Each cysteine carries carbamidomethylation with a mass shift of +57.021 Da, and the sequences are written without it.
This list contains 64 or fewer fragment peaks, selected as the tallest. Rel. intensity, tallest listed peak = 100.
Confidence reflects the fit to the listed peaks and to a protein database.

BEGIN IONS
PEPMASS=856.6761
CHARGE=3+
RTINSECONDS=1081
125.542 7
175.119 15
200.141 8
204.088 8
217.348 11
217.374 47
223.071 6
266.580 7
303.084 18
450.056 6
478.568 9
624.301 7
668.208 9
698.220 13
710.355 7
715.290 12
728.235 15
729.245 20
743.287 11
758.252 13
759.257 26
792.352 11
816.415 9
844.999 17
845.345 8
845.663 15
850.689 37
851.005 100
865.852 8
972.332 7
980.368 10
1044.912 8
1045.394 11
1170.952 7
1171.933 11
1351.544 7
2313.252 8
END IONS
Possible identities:
1. QVDHENDDADREDEEHSQEDR - probable, 90%
Mods: none
Molecular formula: C98H146N34O48
Precursor mass error: +1.4 ppm
Protein's organism: Homo sapiens
Residues whose order the peaks leave open: Q1-V2, D3-H4, N6-D7, D8-D10, R11-D20
Assigned peaks:
ion	m/z
y1	175.12
y11²⁺	715.29
y14²⁺	865.85
y16²⁺	980.37
y17²⁺	1044.91
y19²⁺	1170.95
a2	200.14
precursor-NH3³⁺	851.01

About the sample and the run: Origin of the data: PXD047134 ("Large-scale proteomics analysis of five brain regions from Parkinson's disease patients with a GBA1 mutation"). The sample was taken from Homo sapiens. Recorded for this sample: material: brain tissue; clinical group: idiopathic Parkinson's disease. The sample was digested using trypsin. Acquisition: HCD on Q Exactive HF.